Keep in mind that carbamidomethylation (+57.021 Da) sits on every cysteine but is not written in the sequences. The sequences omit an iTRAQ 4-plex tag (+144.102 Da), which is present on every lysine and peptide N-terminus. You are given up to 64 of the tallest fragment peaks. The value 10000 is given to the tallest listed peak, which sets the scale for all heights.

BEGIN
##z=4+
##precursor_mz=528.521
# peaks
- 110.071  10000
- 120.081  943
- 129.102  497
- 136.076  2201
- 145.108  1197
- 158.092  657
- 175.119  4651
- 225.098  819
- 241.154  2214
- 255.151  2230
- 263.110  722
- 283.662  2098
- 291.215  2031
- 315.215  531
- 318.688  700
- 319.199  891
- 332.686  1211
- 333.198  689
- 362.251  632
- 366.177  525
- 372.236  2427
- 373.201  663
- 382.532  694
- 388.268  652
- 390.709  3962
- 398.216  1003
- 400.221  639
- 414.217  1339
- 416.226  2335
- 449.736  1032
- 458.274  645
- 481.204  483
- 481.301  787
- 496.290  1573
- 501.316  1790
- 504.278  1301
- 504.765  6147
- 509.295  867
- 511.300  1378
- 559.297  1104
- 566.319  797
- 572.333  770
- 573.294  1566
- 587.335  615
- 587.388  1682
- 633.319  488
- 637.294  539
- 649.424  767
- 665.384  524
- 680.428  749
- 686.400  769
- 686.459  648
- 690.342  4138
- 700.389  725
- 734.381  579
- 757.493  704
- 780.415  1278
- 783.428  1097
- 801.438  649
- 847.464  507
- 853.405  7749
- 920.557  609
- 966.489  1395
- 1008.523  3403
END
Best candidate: GLGHGVDLN[Deamidated]HIYGETLDR (0.98)
Modified residues: deamidation on N9
Elemental formula: C89[13C]3H143N26[15N]O30
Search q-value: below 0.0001
Protein: Prostaglandin G/H synthase 2 (Ptgs2, Q05769)
Location: 209-226
Species: Mus musculus
Ion assignments:
110.071 imm(H)
136.076 imm(Y)
145.108 whole tag
158.092 y1-17
175.119 y1
255.151 b4^2+
283.662 b5^2+
315.215 b2
333.198 b6^2+
366.177 int(LN[Deamidated]H)
372.236 b3
382.532 b10^3+
390.709 b7^2+
414.217 int(HIY)
481.204 int(DLN[Deamidated]H)
481.301 a4
504.278 y4
504.765 b9^2+
509.295 b4
566.319 b5
573.294 b10^2+
633.319 y5
665.384 b6
690.342 y6
780.415 b7
853.405 y7
966.489 y8
1008.523 b9

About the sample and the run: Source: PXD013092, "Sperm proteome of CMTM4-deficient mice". organism=Mus musculus. The sample: material: sperm; itraq mix: Cmtm4 knockout and wild type. Digestion: trypsin. The instrument used was Q Exactive.